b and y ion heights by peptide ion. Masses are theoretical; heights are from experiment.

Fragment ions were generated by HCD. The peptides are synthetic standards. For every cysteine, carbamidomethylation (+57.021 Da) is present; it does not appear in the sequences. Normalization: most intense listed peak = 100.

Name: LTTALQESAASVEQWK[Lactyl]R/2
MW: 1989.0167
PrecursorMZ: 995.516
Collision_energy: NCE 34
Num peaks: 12
175.119 100 y1
215.139 19 b2
387.224 22 b4
689.373 32 y4
818.416 29 y5
917.484 30 y6
1004.516 50 y7
1075.553 38 y8
1146.590 35 y9
1233.622 48 y10
1362.665 35 y11
1490.723 33 y12

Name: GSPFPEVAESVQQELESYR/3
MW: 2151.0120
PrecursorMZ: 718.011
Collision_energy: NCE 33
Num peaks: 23
145.061 6 b2
175.119 34 y1
242.114 14 b3
338.182 15 y2
389.182 17 b4
425.214 76 y3
486.235 5 b5
554.257 70 y4
615.277 8 b6
667.341 86 y5
714.346 16 b7
785.383 5 b8
796.384 81 y6
882.426 7 y15^2
914.425 4 b9
924.442 100 y7
1001.457 7 b10
1052.501 76 y8
1151.569 12 y9
1238.601 22 y10
1367.644 14 y11
1438.681 12 y12
1537.749 6 y13

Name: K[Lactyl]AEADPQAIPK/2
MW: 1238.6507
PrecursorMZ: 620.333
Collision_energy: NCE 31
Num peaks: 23
147.113 19 y1
244.166 100 y2
272.160 34 b2
327.203 1 y6^2
342.664 1 b6^2
357.250 6 y3
401.203 21 b3
406.693 4 b7^2
420.235 1 y8^2
428.287 3 y4
472.240 9 b4
556.345 4 y5
587.267 7 b5
653.398 26 y6
684.320 2 b6
768.425 4 y7
812.378 3 b7
839.462 6 y8
883.416 5 b8
968.505 18 y9
996.500 3 b9
1039.542 11 y10
1093.552 2 b10

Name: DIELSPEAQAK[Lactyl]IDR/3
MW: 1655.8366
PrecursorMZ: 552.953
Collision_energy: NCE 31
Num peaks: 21
175.119 100 y1
229.118 66 b2
290.146 28 y2
302.177 8 y4^2
337.695 13 y5^2
358.161 36 b3
403.230 21 y3
437.243 1 y7^2
550.291 38 y9^2
558.277 39 b5
593.807 9 y10^2
603.346 43 y4
674.383 84 y5
714.870 5 y12^2
771.412 6 y13^2
784.372 5 b7
802.442 27 y6
873.479 31 y7
1099.574 6 y9
1186.606 6 y10
1254.621 1 b11

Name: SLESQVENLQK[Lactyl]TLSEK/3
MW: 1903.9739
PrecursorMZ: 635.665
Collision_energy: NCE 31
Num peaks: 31
147.113 44 y1
201.123 94 b2
276.155 24 y2
289.163 2 y5^2
330.166 25 b3
363.187 68 y3
389.221 9 y6^2
417.198 18 b4
453.251 9 y7^2
476.271 33 y4
509.793 10 y8^2
545.257 20 b5
566.814 3 y9^2
577.319 66 y5
631.335 4 y10^2
644.325 18 b6
664.838 1 b11^2
680.870 1 y11^2
744.899 1 y12^2
773.368 12 b7
777.435 100 y6
788.415 2 y13^2
887.411 25 b8
905.494 49 y7
1000.495 7 b9
1018.578 17 y8
1128.553 4 b10
1132.621 25 y9
1261.663 14 y10
1360.732 4 y11
1429.717 1 b12

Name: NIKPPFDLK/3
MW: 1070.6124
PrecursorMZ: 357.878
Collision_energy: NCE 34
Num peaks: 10
147.113 100 y1
228.134 15 b2
260.197 96 y2
310.176 14 y5^2
358.703 10 y6^2
375.224 46 y3
453.282 9 b4
522.292 39 y4
619.345 58 y5
716.398 56 y6

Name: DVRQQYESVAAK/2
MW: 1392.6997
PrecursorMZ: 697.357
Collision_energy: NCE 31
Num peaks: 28
147.113 84 y1
215.103 7 b2
218.150 68 y2
289.187 69 y3
371.204 8 b3
388.255 9 y4
395.696 2 b6^2
460.217 8 b7^2
475.287 22 y5
499.262 1 b4
503.733 24 b8^2
553.267 5 b9^2
588.786 5 b10^2
590.309 4 y10^2
604.330 7 y6
624.304 4 b11^2
627.321 16 b5
639.844 100 y11^2
767.393 5 y7
790.384 9 b6
895.452 2 y8
919.427 30 b7
1006.459 34 b8
1023.511 6 y9
1105.527 34 b9
1176.564 54 b10
1179.612 2 y10
1247.601 33 b11

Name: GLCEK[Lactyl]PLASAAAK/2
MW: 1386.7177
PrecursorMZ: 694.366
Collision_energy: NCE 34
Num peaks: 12
147.113 16 y1
171.113 8 b2
218.150 6 y2
289.187 5 y3
360.224 5 y4
447.256 11 y5
464.777 4 y9^2
518.293 9 y6
631.377 6 y7
728.430 100 y8
928.546 19 y9
1057.589 8 y10

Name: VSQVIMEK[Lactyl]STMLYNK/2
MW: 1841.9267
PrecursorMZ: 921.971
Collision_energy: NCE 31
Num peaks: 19
147.113 26 y1
187.108 9 b2
261.156 41 y2
315.166 100 b3
414.235 45 b4
424.219 34 y3
527.319 14 b5
537.303 45 y4
593.295 3 y9^2
769.391 18 y6
787.402 5 b7
856.423 39 y7
872.436 2 y14^2
1056.539 29 y8
1175.598 5 b10
1185.582 54 y9
1316.622 73 y10
1429.707 47 y11
1528.775 11 y12

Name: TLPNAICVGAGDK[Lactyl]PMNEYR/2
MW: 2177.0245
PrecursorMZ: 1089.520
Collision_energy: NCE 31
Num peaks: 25
175.119 33 y1
215.139 12 b2
312.192 3 b3
338.182 18 y2
426.235 5 b4
467.225 10 y3
497.272 38 b5
581.268 19 y4
591.266 4 y9^2
610.356 12 b6
704.830 2 y12^2
712.308 5 y5
809.361 99 y6
926.476 8 b9
982.454 1 y17^2
997.514 1 b10
1002.464 23 b18^2
1009.477 40 y7
1038.996 17 y18^2
1054.535 2 b11
1124.504 6 y8
1181.526 53 y9
1252.563 25 y10
1309.584 100 y11
1408.653 55 y12

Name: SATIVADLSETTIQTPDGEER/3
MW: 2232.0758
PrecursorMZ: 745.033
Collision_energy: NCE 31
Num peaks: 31
159.076 27 b2
175.119 22 y1
260.124 46 b3
304.162 19 y2
351.656 30 y6^2
373.208 31 b4
402.180 10 y7^2
433.204 2 y3
466.209 3 y8^2
472.277 11 b5
490.226 36 y4
543.314 4 b6
573.275 2 y10^2
605.253 9 y5
623.799 4 y11^2
658.341 12 b7
702.305 100 y6
771.425 9 b8
788.378 1 y14^2
803.353 54 y7
858.457 4 b9
931.412 62 y8
987.487 2 y18^2
987.499 2 b10
1044.496 15 y9
1088.547 1 b11
1145.543 9 y10
1246.591 7 y11
1375.634 2 y12
1462.666 4 y13
1575.750 1 y14

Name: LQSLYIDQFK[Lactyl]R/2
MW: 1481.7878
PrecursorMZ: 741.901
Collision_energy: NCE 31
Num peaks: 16
175.119 100 y1
242.150 80 b2
329.182 63 b3
375.235 10 y2
439.740 3 y6^2
522.303 15 y3
650.362 39 y4
685.359 4 y10^2
718.413 15 b6
765.389 28 y5
833.440 1 b7
878.473 65 y6
961.499 3 b8
1041.536 81 y7
1154.620 34 y8
1241.652 90 y9